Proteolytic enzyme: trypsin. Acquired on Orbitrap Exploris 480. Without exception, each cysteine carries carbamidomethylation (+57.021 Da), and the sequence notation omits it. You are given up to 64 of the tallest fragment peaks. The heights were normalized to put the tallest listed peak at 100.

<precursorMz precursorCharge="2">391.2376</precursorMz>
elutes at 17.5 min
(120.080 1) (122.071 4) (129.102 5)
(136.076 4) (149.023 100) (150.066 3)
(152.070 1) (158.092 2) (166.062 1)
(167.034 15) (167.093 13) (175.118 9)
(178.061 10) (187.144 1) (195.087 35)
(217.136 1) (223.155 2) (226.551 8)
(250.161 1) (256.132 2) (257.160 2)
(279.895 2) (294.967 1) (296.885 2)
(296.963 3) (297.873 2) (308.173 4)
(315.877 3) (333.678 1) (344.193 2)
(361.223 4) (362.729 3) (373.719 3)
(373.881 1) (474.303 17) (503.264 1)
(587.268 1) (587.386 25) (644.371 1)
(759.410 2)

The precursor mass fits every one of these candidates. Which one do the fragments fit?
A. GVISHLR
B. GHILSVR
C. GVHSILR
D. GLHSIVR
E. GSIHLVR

GHILSVR, option B.

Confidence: confident, 98%
Peak labels: y1-NH3 = 158.092 | a2 = 167.093 | y1 = 175.118 | b2 = 195.087 | y2-NH3 = 257.160 | b3 = 308.173 | y3-NH3 = 344.193 | y3 = 361.223 | y6++ = 362.729 | y4 = 474.303 | y5 = 587.386